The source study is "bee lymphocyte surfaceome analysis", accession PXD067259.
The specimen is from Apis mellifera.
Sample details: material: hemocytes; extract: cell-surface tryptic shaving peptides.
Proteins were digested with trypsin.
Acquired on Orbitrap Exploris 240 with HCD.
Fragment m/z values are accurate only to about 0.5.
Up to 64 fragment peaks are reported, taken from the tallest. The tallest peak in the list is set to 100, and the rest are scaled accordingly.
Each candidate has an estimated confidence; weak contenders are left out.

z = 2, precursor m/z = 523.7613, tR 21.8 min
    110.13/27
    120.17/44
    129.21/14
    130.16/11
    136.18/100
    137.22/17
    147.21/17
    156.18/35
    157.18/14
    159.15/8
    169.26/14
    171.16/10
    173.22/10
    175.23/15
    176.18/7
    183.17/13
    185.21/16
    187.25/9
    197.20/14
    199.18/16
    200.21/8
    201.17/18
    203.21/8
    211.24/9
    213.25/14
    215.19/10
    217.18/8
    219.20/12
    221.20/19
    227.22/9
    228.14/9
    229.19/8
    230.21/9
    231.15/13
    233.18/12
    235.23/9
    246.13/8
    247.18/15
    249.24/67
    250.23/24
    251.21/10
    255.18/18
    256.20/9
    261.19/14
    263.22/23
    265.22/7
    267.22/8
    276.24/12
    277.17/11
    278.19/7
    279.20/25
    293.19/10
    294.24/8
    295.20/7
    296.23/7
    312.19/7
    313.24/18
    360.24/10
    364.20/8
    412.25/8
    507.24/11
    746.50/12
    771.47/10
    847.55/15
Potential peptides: {"YITDGLEVH": 0.65, "another sequence or form": 0.35}
Neutral mass: 1045.508 Da
Peak assignments: 156.18 (y1), 255.18 (y2), 360.24 (b3-H2O), 249.24 (a2 or y4 2+), 110.13 (immonium H)